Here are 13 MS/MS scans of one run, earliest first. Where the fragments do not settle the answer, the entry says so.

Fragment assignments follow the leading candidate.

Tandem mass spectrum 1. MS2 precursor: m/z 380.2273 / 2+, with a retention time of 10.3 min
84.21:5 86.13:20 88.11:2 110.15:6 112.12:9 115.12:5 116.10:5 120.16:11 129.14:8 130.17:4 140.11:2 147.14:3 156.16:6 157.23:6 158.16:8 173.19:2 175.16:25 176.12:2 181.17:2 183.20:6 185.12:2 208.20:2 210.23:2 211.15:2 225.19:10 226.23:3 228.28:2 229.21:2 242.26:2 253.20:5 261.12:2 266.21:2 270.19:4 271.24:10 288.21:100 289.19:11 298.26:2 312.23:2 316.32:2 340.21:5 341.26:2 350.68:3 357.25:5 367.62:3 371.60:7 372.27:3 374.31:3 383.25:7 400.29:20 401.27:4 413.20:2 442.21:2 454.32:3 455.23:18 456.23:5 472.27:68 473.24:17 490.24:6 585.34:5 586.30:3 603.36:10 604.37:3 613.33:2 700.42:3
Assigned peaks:
- Imm-L/I, 86.13
- y1-NH3, 158.16
- y1, 175.16
- y2-NH3, 271.24
- y2, 288.21
- b5-H2O, 454.32
- b5-NH3, 455.23
- b5, 472.27
- b6, 585.34
- y6-H2O, 613.33
Sequences that fit:
#1 KTGQGLR	0.65
#2 another sequence or form	0.35
Measured neutral mass: 758.440 Da

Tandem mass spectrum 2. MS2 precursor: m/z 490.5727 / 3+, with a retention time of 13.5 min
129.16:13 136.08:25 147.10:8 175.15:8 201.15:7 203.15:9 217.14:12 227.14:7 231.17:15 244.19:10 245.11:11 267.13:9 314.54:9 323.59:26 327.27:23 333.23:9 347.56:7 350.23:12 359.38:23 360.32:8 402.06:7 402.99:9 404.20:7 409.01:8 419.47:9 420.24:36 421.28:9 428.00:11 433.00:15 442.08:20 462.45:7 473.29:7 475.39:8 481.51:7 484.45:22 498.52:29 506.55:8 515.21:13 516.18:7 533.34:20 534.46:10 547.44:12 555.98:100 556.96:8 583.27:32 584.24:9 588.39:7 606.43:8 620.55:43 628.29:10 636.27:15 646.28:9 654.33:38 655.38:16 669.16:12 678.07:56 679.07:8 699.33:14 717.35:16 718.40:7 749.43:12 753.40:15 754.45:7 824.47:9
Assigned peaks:
- Imm-Y, 136.08
- y1, 175.15
- b2, 267.13
- y3, 333.23
- b6²⁺, 359.38
- b7²⁺, 409.01
- y4, 420.24
- y4 M+1, 421.28
- b4-H2O, 515.21
- b4, 533.34
- y5, 583.27
- y5 M+1, 584.24
- b5-H2O, 628.29
- b5, 646.28
- y6, 654.33
- y6 M+1, 655.38
- b6-H2O, 699.33
- b6, 717.35
- b6 M+1, 718.40
- y7, 753.40
- y7 M+1, 754.45
- y8, 824.47
Sequences that fit:
#1 EHEHLAVAYSTGR	0.90
Protein match: Platelet endothelial aggregation receptor 1 (Pear1, Q8VIK5); Measured neutral mass: 1468.696 Da; Order not fixed by the main ion series: E1-H2, E3-H4, T11-G12

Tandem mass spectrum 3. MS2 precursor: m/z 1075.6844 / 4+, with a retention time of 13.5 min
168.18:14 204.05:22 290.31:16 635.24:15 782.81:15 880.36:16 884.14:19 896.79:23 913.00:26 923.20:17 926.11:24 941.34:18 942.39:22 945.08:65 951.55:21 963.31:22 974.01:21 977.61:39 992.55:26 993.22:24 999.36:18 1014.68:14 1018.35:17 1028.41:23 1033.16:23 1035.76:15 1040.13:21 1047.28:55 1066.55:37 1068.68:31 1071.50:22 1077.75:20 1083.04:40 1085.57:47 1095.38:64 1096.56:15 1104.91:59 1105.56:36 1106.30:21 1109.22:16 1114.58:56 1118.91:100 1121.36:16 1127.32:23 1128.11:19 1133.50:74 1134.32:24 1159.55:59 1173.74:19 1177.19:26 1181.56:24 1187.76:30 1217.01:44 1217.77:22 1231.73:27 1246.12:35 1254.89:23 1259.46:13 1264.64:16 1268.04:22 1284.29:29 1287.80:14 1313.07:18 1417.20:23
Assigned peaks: none made
Sequences that fit: no peptide assigned
Measured neutral mass: 4298.708 Da

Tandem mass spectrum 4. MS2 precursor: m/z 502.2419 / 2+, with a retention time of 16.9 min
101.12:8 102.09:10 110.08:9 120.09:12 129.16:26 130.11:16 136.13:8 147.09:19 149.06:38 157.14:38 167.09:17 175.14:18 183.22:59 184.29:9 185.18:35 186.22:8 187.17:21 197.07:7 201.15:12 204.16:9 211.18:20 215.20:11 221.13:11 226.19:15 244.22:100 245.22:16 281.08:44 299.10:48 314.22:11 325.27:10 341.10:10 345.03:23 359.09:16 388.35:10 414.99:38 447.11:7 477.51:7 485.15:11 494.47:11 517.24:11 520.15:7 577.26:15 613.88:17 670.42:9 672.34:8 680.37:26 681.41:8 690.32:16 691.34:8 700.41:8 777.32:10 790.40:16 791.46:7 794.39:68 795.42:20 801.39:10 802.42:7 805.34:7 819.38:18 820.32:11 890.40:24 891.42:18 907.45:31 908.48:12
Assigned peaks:
- y1-H2O, 129.16
- y1, 147.09
- a2, 157.14
- b2-H2O, 167.09
- b2, 185.18
- y2-H2O, 226.19
- y2, 244.22
- b3, 314.22
- y3, 359.09
- y5, 577.26
- y6-H2O, 672.34
- y6, 690.32
- y6 M+1, 691.34
- y7-H2O, 801.39
- y7, 819.38
- y7 M+1, 820.32
- y8, 890.40
Sequences that fit:
#1 IAELCDDPK	0.98
Protein match: Vinculin (Vcl, Q64727); Measured neutral mass: 1002.469 Da; Order not fixed by the main ion series: C5-D6

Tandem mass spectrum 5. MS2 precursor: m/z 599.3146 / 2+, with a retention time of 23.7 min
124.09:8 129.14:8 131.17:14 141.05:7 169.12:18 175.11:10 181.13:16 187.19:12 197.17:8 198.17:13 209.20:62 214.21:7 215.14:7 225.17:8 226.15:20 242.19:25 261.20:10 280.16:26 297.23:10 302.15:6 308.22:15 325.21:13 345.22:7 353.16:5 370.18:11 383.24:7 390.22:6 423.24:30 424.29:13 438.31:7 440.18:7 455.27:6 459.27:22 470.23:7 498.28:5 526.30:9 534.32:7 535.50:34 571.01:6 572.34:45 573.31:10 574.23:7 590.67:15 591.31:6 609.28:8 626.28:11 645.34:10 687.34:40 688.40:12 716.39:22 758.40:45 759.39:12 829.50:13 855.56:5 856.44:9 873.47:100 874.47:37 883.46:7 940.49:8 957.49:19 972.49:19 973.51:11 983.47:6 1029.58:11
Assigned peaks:
- y1-H2O, 129.14
- a2, 198.17
- b2-NH3, 209.20
- b2, 226.15
- a3, 297.23
- b3-NH3, 308.22
- b3, 325.21
- y3-H2O, 345.22
- b4, 438.31
- y9²⁺, 535.50
- prec-H2O²⁺, 590.67
- b6, 688.40
- y7-NH3, 856.44
- y7, 873.47
- y7 M+1, 874.47
- y8, 972.49
- y8 M+1, 973.51
Sequences that fit:
#1 KPVLM[+15.9949]CFLCK	0.50
#2 another sequence or form	0.50
Measured neutral mass: 1196.615 Da

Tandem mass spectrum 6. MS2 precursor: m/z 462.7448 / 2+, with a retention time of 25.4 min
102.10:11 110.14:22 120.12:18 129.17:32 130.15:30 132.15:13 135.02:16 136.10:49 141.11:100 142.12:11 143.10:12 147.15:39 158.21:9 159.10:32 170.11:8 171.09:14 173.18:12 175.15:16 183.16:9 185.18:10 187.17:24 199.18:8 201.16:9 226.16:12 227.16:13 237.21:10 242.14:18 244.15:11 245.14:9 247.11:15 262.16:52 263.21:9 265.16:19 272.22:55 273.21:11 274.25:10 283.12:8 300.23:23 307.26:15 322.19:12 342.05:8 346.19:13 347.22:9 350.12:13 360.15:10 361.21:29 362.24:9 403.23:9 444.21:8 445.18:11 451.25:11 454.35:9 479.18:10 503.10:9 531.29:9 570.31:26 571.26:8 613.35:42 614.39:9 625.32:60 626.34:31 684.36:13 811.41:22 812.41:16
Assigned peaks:
- y1-H2O, 129.17
- Imm-Y, 136.10
- y1, 147.15
- Imm-W, 159.10
- y2-H2O, 244.15
- y2, 262.16
- a2, 272.22
- b2, 300.23
- y3, 361.21
- y3 M+1, 362.24
- y4-H2O, 444.21
- b3-H2O or y4-NH3, 445.18
- y5, 625.32
- y5 M+1, 626.34
- y6, 811.41
Sequences that fit:
#1 LWYTVDK	0.85
#2 another sequence or form	0.15
Protein match: NADH-cytochrome b5 reductase 3 (Cyb5r3, Q9DCN2); Measured neutral mass: 923.475 Da; Order not fixed by the main ion series: Y3-T4

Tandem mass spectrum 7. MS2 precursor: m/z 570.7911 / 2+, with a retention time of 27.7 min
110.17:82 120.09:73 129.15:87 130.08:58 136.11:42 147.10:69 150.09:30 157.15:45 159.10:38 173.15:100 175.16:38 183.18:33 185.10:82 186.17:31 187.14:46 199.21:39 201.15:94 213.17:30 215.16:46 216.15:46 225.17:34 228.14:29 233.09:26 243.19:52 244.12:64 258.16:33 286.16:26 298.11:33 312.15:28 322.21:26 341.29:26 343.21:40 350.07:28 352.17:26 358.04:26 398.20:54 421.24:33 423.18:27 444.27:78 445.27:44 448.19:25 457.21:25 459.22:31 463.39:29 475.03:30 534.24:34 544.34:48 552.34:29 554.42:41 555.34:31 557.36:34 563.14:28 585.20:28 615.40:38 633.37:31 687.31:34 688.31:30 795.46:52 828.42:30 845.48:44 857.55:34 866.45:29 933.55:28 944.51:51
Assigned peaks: none made
Sequences that fit: no peptide assigned
Measured neutral mass: 1139.568 Da

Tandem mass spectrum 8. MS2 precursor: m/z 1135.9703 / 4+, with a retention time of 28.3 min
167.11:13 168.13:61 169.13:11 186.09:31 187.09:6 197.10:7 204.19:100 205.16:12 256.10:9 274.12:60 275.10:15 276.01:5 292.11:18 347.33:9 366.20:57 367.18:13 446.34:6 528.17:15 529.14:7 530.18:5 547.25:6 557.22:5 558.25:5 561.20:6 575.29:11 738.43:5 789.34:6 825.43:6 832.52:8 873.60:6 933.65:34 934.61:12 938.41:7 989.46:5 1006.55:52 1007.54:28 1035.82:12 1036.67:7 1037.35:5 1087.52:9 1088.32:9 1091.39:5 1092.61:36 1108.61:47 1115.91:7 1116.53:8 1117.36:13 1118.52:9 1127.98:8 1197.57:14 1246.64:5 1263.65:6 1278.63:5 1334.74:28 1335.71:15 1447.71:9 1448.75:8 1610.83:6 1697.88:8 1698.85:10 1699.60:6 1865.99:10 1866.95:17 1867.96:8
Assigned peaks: none made
Sequences that fit: unidentified
Measured neutral mass: 4539.852 Da

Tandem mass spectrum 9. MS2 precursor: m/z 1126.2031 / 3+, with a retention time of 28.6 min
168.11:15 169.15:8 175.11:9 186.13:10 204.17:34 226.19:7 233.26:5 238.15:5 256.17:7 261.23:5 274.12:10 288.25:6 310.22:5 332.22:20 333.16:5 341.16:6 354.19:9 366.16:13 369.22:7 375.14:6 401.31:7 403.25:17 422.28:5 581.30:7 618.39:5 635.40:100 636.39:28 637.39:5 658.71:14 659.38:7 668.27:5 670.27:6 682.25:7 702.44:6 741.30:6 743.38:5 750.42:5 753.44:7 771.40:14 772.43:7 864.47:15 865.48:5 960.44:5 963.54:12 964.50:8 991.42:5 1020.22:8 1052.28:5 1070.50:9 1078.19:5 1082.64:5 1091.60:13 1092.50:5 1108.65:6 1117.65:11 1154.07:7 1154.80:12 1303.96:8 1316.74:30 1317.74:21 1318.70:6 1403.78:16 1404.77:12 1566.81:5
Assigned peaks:
- y1, 175.11
- y2, 288.25
- b3, 332.22
- y3, 401.31
- b4, 403.25
- y5-NH3, 618.39
- y5, 635.40
- y5 M+1, 636.39
- y12²⁺, 702.44
- a8, 743.38
- y6, 750.42
- b8, 771.40
- b8 M+1, 772.43
- y7, 864.47
- y7 M+1, 865.48
- y8, 963.54
- y8 M+1, 964.50
- b11, 1070.50
- y9, 1091.60
- y9 M+1, 1092.50
- y21²⁺, 1154.07
- y11, 1316.74
- y11 M+1, 1317.74
- y12, 1403.78
- y12 M+1, 1404.77
- y13, 1566.81
Sequences that fit:
#1 APYAPGTLPDSPPDSGSEAYSPQQVNDPHLLR	0.99
Protein match: Myelin regulatory factor (Myrf, Q3UR85); Measured neutral mass: 3375.587 Da; Order not fixed by the main ion series: A1-Y3, P5-L8, P9-S11, P12-A19, P22-Q23, P28-H29

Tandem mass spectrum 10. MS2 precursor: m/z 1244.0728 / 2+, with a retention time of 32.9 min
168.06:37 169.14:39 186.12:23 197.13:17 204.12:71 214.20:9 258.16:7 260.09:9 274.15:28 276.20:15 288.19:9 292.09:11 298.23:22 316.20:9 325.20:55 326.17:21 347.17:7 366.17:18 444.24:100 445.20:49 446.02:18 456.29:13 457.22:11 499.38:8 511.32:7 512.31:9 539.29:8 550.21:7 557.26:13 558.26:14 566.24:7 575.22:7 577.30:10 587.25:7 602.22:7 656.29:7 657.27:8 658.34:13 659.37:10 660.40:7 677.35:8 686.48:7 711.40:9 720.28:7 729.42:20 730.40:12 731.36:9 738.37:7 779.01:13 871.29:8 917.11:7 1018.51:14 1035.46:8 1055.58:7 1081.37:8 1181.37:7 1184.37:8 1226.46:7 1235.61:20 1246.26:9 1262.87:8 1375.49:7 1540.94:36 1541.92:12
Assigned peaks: none made
Sequences that fit: no reliable match
Measured neutral mass: 2486.131 Da

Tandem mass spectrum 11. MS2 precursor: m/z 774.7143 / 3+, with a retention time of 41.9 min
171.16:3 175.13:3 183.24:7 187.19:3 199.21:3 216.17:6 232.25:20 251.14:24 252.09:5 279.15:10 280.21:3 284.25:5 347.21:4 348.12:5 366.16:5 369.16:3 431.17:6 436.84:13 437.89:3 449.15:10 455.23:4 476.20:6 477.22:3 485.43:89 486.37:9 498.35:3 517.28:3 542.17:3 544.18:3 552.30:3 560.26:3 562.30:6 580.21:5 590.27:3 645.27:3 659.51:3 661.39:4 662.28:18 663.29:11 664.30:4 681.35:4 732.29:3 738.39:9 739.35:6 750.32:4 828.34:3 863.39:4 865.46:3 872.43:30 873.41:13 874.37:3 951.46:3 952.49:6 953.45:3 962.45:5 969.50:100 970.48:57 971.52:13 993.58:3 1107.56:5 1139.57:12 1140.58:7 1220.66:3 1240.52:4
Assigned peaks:
- y1, 175.13
- y2, 232.25
- a2, 251.14
- b2, 279.15
- y3, 347.21
- b3-H2O, 348.12
- b3, 366.16
- y7²⁺, 436.84
- b4-H2O, 449.15
- y4, 476.20
- y8²⁺, 485.43
- a5, 552.30
- b5-H2O, 562.30
- b5, 580.21
- y5-NH3, 645.27
- y5, 662.28
- b6, 681.35
- b7-H2O, 750.32
- y7, 872.43
- y7 M+1, 873.41
- y8-NH3, 952.49
- y8-NH3 M+1, 953.45
- y8, 969.50
- y8 M+1, 970.48
- y10, 1139.57
- y10 M+1, 1140.58
- b12, 1240.52
Sequences that fit:
#1 DYSTLTSLSSQGLPPIWEDGR	0.99
Measured neutral mass: 2321.121 Da; Order not fixed by the main ion series: D1-Y2, T4-L5, S7-Q11, P15-I16

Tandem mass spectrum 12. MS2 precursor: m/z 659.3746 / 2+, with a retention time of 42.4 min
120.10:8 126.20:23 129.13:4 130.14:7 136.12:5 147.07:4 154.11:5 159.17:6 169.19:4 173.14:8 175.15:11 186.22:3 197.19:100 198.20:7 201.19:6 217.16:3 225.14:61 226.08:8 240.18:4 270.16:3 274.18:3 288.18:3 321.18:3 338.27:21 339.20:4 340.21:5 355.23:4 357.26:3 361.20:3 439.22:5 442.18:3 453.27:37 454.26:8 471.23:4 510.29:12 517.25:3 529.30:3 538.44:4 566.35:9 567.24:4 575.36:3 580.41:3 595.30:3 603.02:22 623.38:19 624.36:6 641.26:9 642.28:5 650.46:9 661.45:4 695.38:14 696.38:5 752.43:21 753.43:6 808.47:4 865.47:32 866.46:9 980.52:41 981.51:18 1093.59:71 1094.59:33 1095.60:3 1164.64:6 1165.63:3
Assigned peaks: none made
Sequences that fit: unassigned
Measured neutral mass: 1316.735 Da

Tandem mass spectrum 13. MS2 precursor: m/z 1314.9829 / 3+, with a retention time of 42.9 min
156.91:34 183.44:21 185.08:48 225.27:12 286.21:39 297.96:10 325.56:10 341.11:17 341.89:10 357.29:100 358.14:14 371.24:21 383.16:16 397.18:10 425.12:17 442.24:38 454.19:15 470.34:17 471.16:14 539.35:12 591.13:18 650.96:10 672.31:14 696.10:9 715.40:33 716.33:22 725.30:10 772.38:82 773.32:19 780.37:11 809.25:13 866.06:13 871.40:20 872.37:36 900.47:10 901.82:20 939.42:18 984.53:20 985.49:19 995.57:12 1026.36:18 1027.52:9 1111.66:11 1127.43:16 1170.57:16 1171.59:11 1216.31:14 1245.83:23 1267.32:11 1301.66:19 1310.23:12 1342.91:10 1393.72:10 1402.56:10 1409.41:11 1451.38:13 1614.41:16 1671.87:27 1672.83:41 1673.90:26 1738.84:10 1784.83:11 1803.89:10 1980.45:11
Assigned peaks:
- b2, 185.08
- b4, 357.29
- b4 M+1, 358.14
- a5, 442.24
- b5, 470.34
- a6, 539.35
- y6, 715.40
- y7, 772.38
- y7 M+1, 773.32
- y8, 871.40
- y9, 984.53
- y10, 1170.57
- y10 M+1, 1171.59
- y11, 1301.66
- y15, 1671.87
- b33²⁺, 1784.83
Sequences that fit:
#1 ALGDIPLSYLCDFSPQDLHSVPSSVMWLVGPQDLDK	0.90
Protein match: Mesothelin (Msln, Q61468); Measured neutral mass: 3941.927 Da; Order not fixed by the main ion series: A1-L2, G3-D4, P6-V21, P22-V25, P31-D33, L34-K36

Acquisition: The sample under study is from Mus musculus. Sample details: material: pancreatic cancer cells; genotype: wild type (parental); extract: cell surface biotinylation enrichment. Digestion protease: trypsin. The measurements used Orbitrap Fusion Lumos as the mass spectrometer and HCD for fragmentation. Fragment masses are of low resolution, good to about 0.5 m/z.